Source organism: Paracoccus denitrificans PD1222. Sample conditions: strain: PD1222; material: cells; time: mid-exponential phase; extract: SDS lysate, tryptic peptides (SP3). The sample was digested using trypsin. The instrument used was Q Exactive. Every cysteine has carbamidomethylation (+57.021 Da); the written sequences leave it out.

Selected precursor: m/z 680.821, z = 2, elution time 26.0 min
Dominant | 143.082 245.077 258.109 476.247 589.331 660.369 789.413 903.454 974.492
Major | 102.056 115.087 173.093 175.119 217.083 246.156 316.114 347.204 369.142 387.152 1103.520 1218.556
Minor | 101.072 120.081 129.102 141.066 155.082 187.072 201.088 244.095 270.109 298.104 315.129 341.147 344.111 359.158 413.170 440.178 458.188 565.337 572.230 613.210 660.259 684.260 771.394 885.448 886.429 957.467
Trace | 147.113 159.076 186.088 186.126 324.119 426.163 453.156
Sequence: AADEANEALETAR (99%)
Modifications: none
Monoisotopic mass: 1359.6266 Da
Explained intensity: 88%
Backbone bonds with an ion: 11 of 12
Identified fragments:
- 102.056: imm E
- 115.087: a2
- 143.082: b2
- 155.082: internal-TA-H2O
- 159.076: internal-AD-CO
- 173.093: internal-TA
- 175.119: y1
- 186.088: internal-AN
- 187.072: internal-AD
- 201.088: internal-EA
- 217.083: internal-DE-CO
- 244.095: internal-NE
- 245.077: internal-DE
- 246.156: y2
- 258.109: b3
- 298.104: internal-ADE-H2O
- 315.129: internal-EAN
- 316.114: internal-ADE
- 347.204: y3
- 359.158: a4
- 369.142: b4-H2O
- 387.152: b4
- 440.178: b5-H2O
- 458.188: b5
- 476.247: y4
- 572.230: b6
- 589.331: y5
- 660.369: y6
- 771.394: y7-H2O
- 789.413: y7
- 885.448: y8-H2O
- 886.429: y8-NH3
- 903.454: y8
- 957.467: y9-NH3
- 974.492: y9
- 1218.556: y11